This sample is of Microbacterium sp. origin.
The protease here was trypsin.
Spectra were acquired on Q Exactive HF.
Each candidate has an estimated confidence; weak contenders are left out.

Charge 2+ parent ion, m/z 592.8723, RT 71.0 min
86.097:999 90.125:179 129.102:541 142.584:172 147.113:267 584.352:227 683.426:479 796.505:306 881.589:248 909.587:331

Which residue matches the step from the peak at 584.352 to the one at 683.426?
Spacing 99.074 -> valine (V), residue mass 99.068.

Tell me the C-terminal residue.
The residue is lysine (K).

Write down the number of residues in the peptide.
Length: 11 residues.

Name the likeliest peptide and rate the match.
RGVGLTVLLEK (99%)

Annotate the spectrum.
y1+ = 147.113, b6+ = 584.352, b7+ = 683.426, b8+ = 796.505, b9+ = 909.587, y1-H2O+ = 129.102, a9+ = 881.589, imm L/I = 86.097

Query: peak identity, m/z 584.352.
The identity of the m/z 584.352 peak is b6+: the first 6 residues (RGVGLT), charge 1+.

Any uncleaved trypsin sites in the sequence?
Missed cleavages: 1; C-terminal to R1.

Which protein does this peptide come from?
phosphoenolpyruvate--glycerone phosphotransferase (dhaK, A0AAJ6AQX5, Microbacterium maritypicum), residues 148 to 158.